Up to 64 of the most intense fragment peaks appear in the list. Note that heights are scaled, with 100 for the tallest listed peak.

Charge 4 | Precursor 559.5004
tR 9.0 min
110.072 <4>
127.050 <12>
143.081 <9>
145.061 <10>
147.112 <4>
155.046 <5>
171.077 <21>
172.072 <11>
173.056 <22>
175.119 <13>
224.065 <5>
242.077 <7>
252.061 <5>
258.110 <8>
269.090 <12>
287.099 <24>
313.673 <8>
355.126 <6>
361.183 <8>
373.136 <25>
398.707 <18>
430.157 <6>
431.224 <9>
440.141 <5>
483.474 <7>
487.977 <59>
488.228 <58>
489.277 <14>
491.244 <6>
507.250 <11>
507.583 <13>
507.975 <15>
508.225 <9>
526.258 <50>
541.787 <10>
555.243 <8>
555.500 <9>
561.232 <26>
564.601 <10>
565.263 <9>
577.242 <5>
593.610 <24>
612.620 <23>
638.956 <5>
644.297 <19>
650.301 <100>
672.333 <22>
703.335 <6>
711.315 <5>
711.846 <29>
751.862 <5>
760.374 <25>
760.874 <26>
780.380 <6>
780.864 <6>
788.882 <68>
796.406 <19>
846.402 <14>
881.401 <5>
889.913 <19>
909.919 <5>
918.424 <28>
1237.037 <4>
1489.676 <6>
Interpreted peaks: y1 at 175.12 | y3 at 361.18 | y4 at 489.28 | y5^2 at 313.67 | y7 at 796.41 | y7^2 at 398.71 | y9^2 at 491.24 | y13^2 at 711.85 | y14^2 at 760.37 | y14^3 at 507.25 | y15^2 at 788.88 | y15^3 at 526.26 | y16^2 at 846.40 | y16^3 at 564.60 | y17^2 at 889.91 | y17^3 at 593.61 | y18^2 at 918.42 | y18^3 at 612.62 | y19^3 at 650.30 | y19^4 at 487.98 | b2 at 173.06 | b3 at 287.10 | y13-NH3^2 at 703.34 | y14-NH3^2 at 751.86 | y17-NH3^2 at 881.40 | b2-H2O at 155.05 | b3-H2O at 269.09 | b5-NH3 at 440.14 | b12-H2O^2 at 561.23 | a2 at 145.06 | p-NH3^4 at 555.24 | int(P[Oxidation]G-CO) at 143.08 | int(P[Oxidation]G) at 171.08 | int(GN) at 172.07 | int(P[Oxidation]GS) at 258.11 | int(P[Oxidation]GSD) at 373.14 | int(P[Oxidation]GSDG) at 430.16 | Imm-H at 110.07 | y19^4+i at 488.23 | y14^3+i at 507.58 | y14^2+i at 760.87
Proposed peptide: DGNP[Oxidation]GSDGPP[Oxidation]GRDGQP[Oxidation]GHKGER (prob. 0.75)

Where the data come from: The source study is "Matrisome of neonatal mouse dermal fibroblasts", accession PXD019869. Organism of origin: Mus musculus. Conditions of this sample: material: extracellular matrix deposited by neonatal dermal fibroblasts; genotype: wild type; extract: decellularized matrix, urea solubilized, deglycosylated, Lys-C/trypsin digest. The protein sample was treated with trypsin for digestion. The instrument was LTQ Orbitrap Velos.